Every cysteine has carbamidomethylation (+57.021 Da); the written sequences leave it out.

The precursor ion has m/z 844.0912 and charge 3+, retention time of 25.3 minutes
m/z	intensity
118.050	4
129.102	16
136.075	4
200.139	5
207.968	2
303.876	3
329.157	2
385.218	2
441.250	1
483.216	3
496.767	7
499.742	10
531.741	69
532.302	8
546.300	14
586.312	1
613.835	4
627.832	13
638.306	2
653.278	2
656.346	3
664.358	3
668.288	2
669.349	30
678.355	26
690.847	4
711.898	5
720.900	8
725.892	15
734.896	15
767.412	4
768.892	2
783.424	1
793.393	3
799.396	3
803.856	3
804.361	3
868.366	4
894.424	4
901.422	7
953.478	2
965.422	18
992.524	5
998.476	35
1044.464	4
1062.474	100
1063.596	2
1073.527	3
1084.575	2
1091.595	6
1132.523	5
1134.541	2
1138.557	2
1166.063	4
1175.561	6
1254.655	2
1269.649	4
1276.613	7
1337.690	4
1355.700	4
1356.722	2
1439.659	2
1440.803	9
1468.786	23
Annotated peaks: {"y5": 653.28, "y7 +SQ": 868.37, "y8 +P": 965.42, "y8^2": 483.22, "y9 +P": 1062.47, "y9^2": 531.74, "y10 +L": 1175.56, "y11 +T": 1276.61, "y12 +Y": 1439.66, "y18^2": 1073.53, "y20^2 +GQ": 1166.06, "b2 +AK": 200.14, "b4 +GQ": 385.22, "b7 +PRE": 767.41, "b9 +PQ": 992.52, "b9^2": 496.77, "b10 +V": 1091.60, "b10^2": 546.30, "b11 +Y": 1254.66, "b11^2": 627.83, "b12 +T": 1355.70, "b12^2": 678.36, "b13 +L": 1468.79, "b13^2": 734.90, "b14^2 +P": 783.42, "y1-18": 129.10, "y8-64": 901.42, "y9-64": 998.48, "y9-18": 1044.46, "y9-64^2": 499.74, "b12-18": 1337.69, "b12-18^2": 669.35, "b13-18^2": 725.89, "a10": 1063.60, "int(PPSQEE)": 668.29, "imm(Y)": 136.08}
Sequences that fit:
- AKGQPREPQVYTLPPSQEEM(+15.99)TK - 99%
Modified residues: oxidation on M20; Precursor error: -0.6 ppm; Share of listed intensity explained: 84%; Bonds covered: 11 of 21; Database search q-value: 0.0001; Source protein: Immunoglobulin heavy constant gamma 4 (IGHG4, P01861); Observed mass: 2529.252 Da; Order not shown by the fragments: A1-K2, G3-Q4, P5-E7, P8-Q9, S16-Q17, E18-K22

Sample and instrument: This one is from Homo sapiens. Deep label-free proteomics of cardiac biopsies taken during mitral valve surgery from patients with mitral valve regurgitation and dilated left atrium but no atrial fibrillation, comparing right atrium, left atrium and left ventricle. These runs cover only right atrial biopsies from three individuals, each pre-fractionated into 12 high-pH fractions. Cleaved with trypsin. Fragmentation by HCD; spectra measured on Q Exactive.